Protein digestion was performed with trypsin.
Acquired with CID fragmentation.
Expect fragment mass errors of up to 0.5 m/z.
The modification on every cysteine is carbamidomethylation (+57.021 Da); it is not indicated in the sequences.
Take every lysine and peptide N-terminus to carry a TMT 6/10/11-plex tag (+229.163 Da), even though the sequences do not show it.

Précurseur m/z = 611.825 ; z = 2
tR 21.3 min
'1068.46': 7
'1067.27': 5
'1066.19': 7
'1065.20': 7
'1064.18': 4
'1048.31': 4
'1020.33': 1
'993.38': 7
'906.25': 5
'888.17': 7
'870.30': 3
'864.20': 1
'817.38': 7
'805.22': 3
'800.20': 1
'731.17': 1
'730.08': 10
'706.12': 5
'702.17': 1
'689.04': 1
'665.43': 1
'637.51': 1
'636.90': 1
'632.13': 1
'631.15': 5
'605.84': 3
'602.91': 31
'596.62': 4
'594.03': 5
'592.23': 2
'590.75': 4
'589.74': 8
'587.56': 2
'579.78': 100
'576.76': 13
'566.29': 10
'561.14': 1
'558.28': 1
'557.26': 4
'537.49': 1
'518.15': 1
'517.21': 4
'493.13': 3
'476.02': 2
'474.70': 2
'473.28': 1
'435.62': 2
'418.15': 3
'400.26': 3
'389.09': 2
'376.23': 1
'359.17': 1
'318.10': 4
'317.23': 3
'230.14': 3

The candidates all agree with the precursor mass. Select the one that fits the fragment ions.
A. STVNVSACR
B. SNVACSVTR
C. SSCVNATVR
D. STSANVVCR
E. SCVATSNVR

STVNVSACR, candidate A. Matched b and y ions: 13 for A, 3 for B, 3 for C, 7 for D and 4 for E.

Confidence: confident
Peak identities: b2 (418.15); y4 (493.13); b3 (517.21); b3 M+1 (518.15); precursor-H2O++ (602.91); b4 (631.15); b4 M+1 (632.13); y6 (706.12); b5 (730.08); b5 M+1 (731.17); y7 (805.22); b6 (817.38); b7-H2O (870.30); y8 (906.25); b8 (1048.31)